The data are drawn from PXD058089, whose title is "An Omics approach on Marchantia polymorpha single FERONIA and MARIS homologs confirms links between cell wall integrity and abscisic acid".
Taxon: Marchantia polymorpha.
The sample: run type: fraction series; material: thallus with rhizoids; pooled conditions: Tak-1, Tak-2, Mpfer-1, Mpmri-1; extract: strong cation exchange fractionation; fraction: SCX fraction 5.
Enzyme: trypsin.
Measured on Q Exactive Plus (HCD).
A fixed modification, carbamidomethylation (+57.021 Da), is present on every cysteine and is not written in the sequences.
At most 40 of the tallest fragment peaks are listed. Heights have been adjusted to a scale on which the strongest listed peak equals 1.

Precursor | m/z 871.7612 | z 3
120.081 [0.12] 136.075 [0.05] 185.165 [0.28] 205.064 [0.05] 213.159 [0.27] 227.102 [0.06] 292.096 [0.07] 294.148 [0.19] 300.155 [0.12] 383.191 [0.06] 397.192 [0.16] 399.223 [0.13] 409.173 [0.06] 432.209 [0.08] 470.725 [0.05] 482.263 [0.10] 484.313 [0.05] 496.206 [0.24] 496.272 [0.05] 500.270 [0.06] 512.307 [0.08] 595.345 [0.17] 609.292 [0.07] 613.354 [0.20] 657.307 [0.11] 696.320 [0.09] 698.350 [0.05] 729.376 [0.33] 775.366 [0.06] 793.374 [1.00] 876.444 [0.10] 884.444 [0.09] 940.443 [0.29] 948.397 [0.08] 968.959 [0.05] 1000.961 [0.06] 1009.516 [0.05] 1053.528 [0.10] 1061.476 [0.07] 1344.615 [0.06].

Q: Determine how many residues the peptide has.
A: Length: 24 residues.

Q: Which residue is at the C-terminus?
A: It is lysine (K).

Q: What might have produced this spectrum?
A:
#1 VLADLTPESTLESGM(+15.99)LFPSISDM(+15.99)K (confident, 99%)

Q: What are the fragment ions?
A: imm(F) = 120.081, a2 = 185.165, int(GM(+15.99)) = 205.064, b2 = 213.159, int(PE) = 227.102, int(SGM(+15.99)) = 292.096, y2 = 294.148, int(LAD) = 300.155, y7^2 = 397.192, b4 = 399.223, y3 = 409.173, y4-CH4SO = 432.209, y8^2 = 470.725, a5 = 484.313, y4 = 496.206, b5 = 512.307, b6-H2O = 595.345, y5 = 609.292, b6 = 613.354, int(PESTLE) = 657.307, y6 = 696.320, y7-CH4SO = 729.376, y7-H2O = 775.366, y7 = 793.374, y8-CH4SO = 876.444, y8 = 940.443, y18-CH4SO^2 = 968.959, y18^2 = 1000.961, b10-H2O = 1009.516, y9 = 1053.528, y12 = 1344.615